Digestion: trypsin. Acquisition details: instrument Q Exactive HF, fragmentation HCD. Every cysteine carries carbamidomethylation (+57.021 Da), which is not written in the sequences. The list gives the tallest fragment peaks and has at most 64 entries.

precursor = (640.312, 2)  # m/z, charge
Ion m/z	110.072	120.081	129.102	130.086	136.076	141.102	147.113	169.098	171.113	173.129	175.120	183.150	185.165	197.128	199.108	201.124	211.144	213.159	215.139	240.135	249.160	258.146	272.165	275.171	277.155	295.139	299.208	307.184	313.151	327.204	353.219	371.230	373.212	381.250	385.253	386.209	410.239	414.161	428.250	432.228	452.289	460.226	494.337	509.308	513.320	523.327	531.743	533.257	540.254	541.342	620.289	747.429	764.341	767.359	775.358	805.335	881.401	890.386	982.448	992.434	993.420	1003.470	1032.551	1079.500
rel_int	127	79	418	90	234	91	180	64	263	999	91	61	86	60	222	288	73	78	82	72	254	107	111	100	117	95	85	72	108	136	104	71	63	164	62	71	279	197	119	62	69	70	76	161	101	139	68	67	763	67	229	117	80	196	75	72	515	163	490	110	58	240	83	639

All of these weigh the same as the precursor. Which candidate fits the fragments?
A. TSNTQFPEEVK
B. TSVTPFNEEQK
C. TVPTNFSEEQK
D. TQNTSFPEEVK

C, which is TVPTNFSEEQK.

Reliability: high
Assignments: a2+ = 173.129 | y9++ = 540.254 | y9+ = 1079.500 | y7+ = 881.401 | y8+ = 982.448 | y1-H2O+ = 129.102 | b2+ = 201.124 | int(PT-CO) = 171.113 | y5+ = 620.289 | int(PT) = 199.108 | y6+ = 767.359 | y1+ = 147.113 | int(PTN) = 313.151 | y2-NH3+ = 258.146 | y2+ = 275.171 | int(PTN-H2O) = 295.139 | y1-NH3+ = 130.086 | F immonium = 120.081 | y9-NH3++ = 531.743 | y4+ = 533.257 | int(VP) = 197.128